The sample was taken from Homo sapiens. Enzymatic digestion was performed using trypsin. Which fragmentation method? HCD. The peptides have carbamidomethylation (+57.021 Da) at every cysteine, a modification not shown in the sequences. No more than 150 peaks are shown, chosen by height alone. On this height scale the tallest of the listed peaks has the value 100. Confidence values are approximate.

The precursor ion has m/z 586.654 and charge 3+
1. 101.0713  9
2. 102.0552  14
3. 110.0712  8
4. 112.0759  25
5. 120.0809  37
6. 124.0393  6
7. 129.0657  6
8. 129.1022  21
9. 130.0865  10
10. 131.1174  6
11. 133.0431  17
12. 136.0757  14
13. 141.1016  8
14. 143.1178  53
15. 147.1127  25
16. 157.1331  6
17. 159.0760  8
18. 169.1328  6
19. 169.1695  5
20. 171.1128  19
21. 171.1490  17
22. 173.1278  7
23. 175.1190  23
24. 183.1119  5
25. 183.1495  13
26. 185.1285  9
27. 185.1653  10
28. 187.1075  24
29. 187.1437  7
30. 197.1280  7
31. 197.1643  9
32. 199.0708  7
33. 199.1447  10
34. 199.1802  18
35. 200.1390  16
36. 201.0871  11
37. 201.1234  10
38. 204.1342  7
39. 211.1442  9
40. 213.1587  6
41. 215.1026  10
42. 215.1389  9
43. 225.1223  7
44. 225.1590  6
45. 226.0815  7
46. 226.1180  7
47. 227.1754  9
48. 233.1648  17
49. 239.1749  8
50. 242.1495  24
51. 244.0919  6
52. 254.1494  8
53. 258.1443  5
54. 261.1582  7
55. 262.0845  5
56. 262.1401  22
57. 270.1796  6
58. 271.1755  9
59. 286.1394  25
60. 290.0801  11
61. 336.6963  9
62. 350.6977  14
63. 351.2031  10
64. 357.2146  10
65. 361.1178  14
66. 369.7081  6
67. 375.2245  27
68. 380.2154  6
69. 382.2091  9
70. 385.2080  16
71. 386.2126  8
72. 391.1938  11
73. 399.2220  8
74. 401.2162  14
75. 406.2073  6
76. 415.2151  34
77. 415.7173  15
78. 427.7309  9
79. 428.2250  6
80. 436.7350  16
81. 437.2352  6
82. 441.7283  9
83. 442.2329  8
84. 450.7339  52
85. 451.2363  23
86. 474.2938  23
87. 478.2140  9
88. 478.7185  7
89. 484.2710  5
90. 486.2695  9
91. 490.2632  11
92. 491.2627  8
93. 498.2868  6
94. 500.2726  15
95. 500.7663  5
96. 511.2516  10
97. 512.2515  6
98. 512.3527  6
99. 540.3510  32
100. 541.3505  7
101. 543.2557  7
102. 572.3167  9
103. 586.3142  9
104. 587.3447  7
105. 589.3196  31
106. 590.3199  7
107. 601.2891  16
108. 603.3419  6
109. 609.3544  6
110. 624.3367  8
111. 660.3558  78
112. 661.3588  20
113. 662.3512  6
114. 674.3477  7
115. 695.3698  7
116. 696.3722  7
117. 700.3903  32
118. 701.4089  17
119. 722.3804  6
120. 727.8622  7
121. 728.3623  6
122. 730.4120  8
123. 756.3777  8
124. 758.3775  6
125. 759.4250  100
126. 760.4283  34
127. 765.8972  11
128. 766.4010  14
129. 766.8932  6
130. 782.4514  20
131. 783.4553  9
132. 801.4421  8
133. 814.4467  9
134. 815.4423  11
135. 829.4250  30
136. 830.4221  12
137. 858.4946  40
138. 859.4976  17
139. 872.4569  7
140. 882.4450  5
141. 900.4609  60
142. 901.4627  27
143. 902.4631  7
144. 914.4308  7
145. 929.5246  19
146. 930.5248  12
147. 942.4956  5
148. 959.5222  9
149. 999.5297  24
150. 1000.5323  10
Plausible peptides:
* [Acetyl]-AGKLKCEAVVADVLDK, 0.98
Modified residues: acetylation on the N-terminus; Bonds covered: 11 of 15; Taxon: Homo sapiens; Neutral mass: 1756.940 Da
Fragment matches:
102.0552  Imm-E
129.1022  y1-H2O
130.0865  y1-NH3
133.0431  Imm-C(cam)
143.1178  int(AV-CO)
147.1127  y1
171.1128  int(AV)
171.1490  int(VV-CO)
185.1653  int(VL-CO)
187.1075  int(DV-CO)
199.1447  int(VV)
201.0871  int(EA)
213.1587  int(VL)
215.1026  int(DV)
262.0845  int(CE-CO)
262.1401  y2
270.1796  int(AVV)
271.1755  a3
286.1394  int(VAD)
290.0801  int(CE)
350.6977  b6 2+
351.2031  b6 2+ iso1
357.2146  y3-H2O
361.1178  int(CEA)
375.2245  y3
380.2154  y7 2+
385.2080  int(VVAD)
386.2126  int(VVAD) iso1
399.2220  int(EAVV)
406.2073  b7-H2O 2+
415.2151  b7 2+
415.7173  b7 2+ iso1
441.7283  b8-H2O 2+
442.2329  b8-H2O 2+ iso1
450.7339  b8 2+
451.2363  b8 2+ iso1
474.2938  y4
500.2726  b9 2+
512.3527  a5
540.3510  b5
541.3505  b5 iso1
589.3196  y5
590.3199  y5 iso1
601.2891  y11-NH3 2+
660.3558  y6
661.3588  y6 iso1
759.4250  y7
760.4283  y7 iso1
814.4467  y15-NH3 2+
829.4250  b7
830.4221  b7 iso1
858.4946  y8
859.4976  y8 iso1
882.4450  b8-H2O
900.4609  b8
901.4627  b8 iso1
902.4631  b8 iso2
929.5246  y9
930.5248  y9 iso1
999.5297  b9
1000.5323  b9 iso1